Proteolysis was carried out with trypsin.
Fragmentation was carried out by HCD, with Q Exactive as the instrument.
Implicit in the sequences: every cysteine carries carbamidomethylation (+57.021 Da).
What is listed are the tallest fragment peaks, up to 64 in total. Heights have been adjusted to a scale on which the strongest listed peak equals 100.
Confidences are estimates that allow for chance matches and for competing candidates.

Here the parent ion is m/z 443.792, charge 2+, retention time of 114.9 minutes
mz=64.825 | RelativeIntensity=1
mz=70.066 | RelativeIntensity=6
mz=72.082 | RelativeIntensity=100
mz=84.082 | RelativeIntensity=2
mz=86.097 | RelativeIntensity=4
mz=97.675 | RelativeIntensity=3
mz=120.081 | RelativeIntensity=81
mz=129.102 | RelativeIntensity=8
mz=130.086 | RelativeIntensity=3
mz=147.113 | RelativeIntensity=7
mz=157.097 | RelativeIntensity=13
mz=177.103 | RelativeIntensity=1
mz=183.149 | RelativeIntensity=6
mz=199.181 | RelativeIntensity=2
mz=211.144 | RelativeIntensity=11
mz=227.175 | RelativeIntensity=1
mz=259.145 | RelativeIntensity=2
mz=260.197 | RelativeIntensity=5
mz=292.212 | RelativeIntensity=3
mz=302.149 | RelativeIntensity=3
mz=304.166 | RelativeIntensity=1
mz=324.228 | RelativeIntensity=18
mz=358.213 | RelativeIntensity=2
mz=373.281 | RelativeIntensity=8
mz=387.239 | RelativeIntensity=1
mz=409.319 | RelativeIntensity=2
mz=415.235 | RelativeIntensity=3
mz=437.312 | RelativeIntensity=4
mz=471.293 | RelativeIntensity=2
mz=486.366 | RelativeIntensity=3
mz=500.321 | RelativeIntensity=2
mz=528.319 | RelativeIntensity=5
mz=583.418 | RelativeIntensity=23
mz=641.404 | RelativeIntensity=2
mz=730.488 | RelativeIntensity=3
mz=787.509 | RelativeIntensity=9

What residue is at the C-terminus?
K, that is, lysine.

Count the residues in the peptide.
The peptide has 8 residues.

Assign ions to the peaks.
y1 +K at 147.113, y2 +I at 260.197, y3 +L at 373.281, y4 +I at 486.366, y5 +P at 583.418, y5²⁺ at 292.212, y6 +F at 730.488, y7 +G at 787.509, b2 +VG at 157.097, b3 +F at 304.166, y1-NH3 at 130.086, a2 at 129.102, int PI-CO at 183.149, int IL-CO at 199.181, int PI at 211.144, int IL at 227.175, int GFP at 302.149, int PIL at 324.228, int FPI at 358.213, int GFPI at 415.235, int PILI at 437.312, imm. P at 70.066, imm. V at 72.082, imm. K-NH3 at 84.082, imm. L/I at 86.097, imm. F at 120.081

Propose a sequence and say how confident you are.
VGFPILIK
Confidence in the match: 0.99

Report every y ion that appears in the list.
y1, y2, y3, y4, y5, y6 and y7.